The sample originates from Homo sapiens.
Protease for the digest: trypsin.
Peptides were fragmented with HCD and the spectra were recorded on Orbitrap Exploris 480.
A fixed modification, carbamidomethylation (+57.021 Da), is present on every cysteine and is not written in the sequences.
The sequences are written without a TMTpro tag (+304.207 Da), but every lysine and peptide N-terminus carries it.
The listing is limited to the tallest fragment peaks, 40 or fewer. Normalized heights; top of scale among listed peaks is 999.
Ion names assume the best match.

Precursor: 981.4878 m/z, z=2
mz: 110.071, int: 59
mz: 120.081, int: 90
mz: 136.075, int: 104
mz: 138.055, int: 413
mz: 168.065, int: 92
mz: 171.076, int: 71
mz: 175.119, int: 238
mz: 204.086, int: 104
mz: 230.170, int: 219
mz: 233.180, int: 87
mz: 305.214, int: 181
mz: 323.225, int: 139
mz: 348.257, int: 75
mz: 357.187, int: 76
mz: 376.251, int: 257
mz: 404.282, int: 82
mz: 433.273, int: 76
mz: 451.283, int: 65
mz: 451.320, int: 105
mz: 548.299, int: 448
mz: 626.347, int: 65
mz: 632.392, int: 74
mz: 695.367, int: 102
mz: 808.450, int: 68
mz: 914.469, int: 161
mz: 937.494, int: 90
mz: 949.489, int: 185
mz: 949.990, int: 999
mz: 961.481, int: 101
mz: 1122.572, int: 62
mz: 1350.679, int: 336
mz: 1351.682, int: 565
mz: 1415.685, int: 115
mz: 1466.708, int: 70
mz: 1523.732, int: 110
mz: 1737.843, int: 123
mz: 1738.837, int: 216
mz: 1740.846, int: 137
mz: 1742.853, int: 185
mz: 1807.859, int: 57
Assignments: 175.119 y1+ +R; 376.251 b1+ +A; 433.273 b2+ +G; 548.299 b3+ +D; 695.367 b4+ +F; 808.450 b5+ +L; 937.494 b6+ +E; 1122.572 b8+ +AN; 961.481 y8-CH4SO+; 1350.679 y11-CH4SO+; 348.257 a1+; 949.489 parent-CH4SO++; 120.081 imm(F); 136.075 imm(Y); 305.214 intact tag
Possible identities:
#1 AGDFLEANYM[+15.9949]NLQR - 99%
Elemental formula: C79[13C]7H133N21[15N]2O27S
Monoisotopic mass: 1960.9638 Da
Mass error: -1.4 ppm
Explained intensity: 35%
Bonds covered: 8 of 13
Measured neutral mass: 1960.961 Da